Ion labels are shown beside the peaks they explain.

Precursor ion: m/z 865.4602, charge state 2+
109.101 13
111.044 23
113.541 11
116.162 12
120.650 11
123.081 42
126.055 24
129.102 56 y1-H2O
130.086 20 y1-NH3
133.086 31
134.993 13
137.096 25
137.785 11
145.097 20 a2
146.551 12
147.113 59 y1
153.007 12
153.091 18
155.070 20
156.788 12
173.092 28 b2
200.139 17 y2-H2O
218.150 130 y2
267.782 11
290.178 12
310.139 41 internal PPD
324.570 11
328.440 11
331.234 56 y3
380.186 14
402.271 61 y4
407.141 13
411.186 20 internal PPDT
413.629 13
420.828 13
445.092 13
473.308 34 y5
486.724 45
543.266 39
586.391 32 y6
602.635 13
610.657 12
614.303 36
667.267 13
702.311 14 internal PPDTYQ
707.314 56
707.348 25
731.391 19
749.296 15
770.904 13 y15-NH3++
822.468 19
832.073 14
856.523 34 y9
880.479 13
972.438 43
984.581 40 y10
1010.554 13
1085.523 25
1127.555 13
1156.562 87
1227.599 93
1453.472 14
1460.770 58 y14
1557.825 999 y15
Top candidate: TAPPDTYQAQALAALAK
Match probability: 99%
Alternative assignments: none
Elemental formula: C77H124N20O25
Matched intensity: 63%
Bond coverage: 10 of 16
Source protein: Periplasmic binding protein of ABC transporter for natural amino acids (natB, Q55387)
Location: 185-201
Taxon: Synechocystis sp.
Order taken from the database: T1-A2, P4-Y7, A9-A11

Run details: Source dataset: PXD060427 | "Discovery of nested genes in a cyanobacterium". The biological source of the sample is Synechocystis sp. PCC 6803. Sample details: strain: PCC 6803 wild type; material: cells; genotype: wild type carrying rhamnose-inducible FLAG-tagged protein plasmid; medium: CD medium, high-density cultivation; time: 24 h after rhamnose induction; extract: anti-FLAG co-immunoprecipitation eluate. Protease: trypsin. Analysis was carried out on Q Exactive HF. Charge deconvolution was applied to those fragments whose charge was readable.